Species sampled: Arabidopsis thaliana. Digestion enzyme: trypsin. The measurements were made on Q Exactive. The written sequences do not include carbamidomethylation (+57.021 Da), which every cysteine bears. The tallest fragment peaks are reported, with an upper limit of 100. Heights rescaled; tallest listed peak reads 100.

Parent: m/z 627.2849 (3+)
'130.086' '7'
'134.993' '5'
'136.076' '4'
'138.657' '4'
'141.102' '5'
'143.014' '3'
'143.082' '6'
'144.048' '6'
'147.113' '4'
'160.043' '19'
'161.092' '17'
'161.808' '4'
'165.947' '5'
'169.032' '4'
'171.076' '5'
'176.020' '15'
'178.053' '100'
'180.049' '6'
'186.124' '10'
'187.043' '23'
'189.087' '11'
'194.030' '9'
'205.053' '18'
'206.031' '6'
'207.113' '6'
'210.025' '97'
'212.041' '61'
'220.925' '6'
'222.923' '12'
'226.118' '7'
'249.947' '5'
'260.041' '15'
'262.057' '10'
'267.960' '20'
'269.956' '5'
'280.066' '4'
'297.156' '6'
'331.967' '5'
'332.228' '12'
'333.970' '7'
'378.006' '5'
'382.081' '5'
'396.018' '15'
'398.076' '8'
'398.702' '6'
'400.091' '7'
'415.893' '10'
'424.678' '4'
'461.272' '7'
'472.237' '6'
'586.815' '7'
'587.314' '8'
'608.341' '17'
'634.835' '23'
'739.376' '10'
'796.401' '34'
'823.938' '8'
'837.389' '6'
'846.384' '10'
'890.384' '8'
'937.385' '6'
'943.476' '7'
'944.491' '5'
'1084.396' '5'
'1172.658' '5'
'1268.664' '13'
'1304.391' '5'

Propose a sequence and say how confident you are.
TSSSKDDESFGMFEGKK [99%]

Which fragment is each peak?
y1 = 147.11; y3 = 332.23; y4 = 461.27; y5 = 608.34; y6 = 739.38; y7 = 796.40; y7++ = 398.70; y8 = 943.48; y8++ = 472.24; y15++ = 846.38; b2 = 189.09; b9 = 937.39; y1-NH3 = 130.09; y15-H2O++ = 837.39; b2-H2O = 171.08; a2 = 161.09

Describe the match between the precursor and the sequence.
A theoretical m/z of 627.2841 puts the error at +1.2 ppm.

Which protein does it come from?
Uncharacterized protein AT4g20720 (F21C20.70, Q9SVH5), residues 345 to 361; number of other genes with the same peptide: 7.

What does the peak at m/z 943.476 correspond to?
Ion y8 is the peak at m/z 943.476: the last 8 residues (FGMFEGKK), charge 1+.